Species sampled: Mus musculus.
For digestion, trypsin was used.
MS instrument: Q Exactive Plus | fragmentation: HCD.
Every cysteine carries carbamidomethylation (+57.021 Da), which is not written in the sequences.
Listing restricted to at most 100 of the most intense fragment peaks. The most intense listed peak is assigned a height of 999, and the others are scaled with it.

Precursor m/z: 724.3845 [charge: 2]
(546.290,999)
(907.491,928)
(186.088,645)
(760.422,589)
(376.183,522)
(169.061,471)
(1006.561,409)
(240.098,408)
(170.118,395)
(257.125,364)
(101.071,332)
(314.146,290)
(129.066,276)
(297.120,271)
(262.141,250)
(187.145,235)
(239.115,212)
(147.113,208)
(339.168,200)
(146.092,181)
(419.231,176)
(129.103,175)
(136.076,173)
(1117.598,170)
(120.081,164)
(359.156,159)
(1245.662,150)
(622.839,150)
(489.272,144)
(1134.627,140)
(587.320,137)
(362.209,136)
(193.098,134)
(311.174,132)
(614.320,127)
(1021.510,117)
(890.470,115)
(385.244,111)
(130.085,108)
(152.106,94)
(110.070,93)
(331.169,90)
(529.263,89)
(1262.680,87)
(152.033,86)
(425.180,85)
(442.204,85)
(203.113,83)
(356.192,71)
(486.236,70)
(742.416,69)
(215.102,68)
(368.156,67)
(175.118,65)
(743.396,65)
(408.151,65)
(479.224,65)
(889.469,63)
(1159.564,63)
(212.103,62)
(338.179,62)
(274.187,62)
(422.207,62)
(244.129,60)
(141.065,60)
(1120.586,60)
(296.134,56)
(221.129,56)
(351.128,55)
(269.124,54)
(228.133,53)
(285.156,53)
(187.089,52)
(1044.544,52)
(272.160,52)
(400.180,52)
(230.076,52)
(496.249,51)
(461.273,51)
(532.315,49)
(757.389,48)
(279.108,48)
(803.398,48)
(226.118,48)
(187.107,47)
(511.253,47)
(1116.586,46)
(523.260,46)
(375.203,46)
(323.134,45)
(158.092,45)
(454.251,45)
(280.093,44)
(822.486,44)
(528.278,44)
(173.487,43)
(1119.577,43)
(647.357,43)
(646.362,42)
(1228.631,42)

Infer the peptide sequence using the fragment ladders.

Given a precursor m/z of 724.3845 and a charge of 2+, the neutral mass equals 1446.754 Da.

Reading from the C-terminal end, the y series starts at water plus a proton (19.018):
y1 147.113: +128.095 = K
y2 262.141: +115.028 = D
y3 376.183: +114.042 = N
y4 489.272: +113.089 = L/I
y5 546.290: +57.018 = G
y 760.422: +214.132 = a gap, perhaps L/I + T
y 907.491: +147.069 = F
y 1006.561: +99.070 = V
y 1134.627: +128.066 = Q
y 1262.680: +128.053 = Q
End of the y ladder to MH+: 185.08 = a gap, perhaps A + N, or G + Q

b series, N-terminal end first, starting from the mass of a proton (1.007):
b2 186.088: +185.081 = a gap, perhaps A + N, or G + Q
b3 314.146: +128.058 = Q
b4 442.204: +128.058 = Q

Sequence with mass gaps: [185.081]QQVF[214.132]GLNDK. Each L may be isoleucine.

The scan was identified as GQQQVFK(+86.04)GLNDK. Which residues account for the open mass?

GQ weighs 185.080, for the gap of 185.081.
K(+86.04) weighs 214.132, for the gap of 214.132.
Whole peptide: calculated 1446.747 Da, measured 1446.754.

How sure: probable
Interpreted peaks: 101.071 [immonium Q]; 120.081 [immonium F]; 129.103 [y1-H2O]; 130.085 [y1-NH3]; 147.113 [y1]; 158.092 [a2]; 169.061 [b2-NH3]; 186.088 [b2]; 228.133 [int. QV]; 230.076 [int. ND]; 244.129 [y2-H2O]; 257.125 [int. QQ]; 262.141 [y2]; 272.160 [int. K(+86.04)G]; 285.156 [int. GLN]; 296.134 [b3-H2O]; 297.120 [b3-NH3]; 314.146 [b3]; 356.192 [int. QQV]; 359.156 [y3-NH3]; 362.209 [int. FK(+86.04)]; 375.203 [int. QVF]; 376.183 [y3]; 385.244 [int. K(+86.04)GL]; 419.231 [int. FK(+86.04)G]; 425.180 [b4-NH3]; 442.204 [b4]; 454.251 [y7++]; 489.272 [y4]; 523.260 [b5-H2O]; 528.278 [y5-H2O]; 529.263 [y5-NH3]; 532.315 [int. FK(+86.04)GL]; 546.290 [y5]; 622.839 [y10-H2O++]; 742.416 [y6-H2O]; 743.396 [y6-NH3]; 760.422 [y6]; 890.470 [y7-NH3]; 907.491 [y7]; 1006.561 [y8]; 1117.598 [y9-NH3]; 1134.627 [y9]; 1245.662 [y10-NH3]; 1262.680 [y10]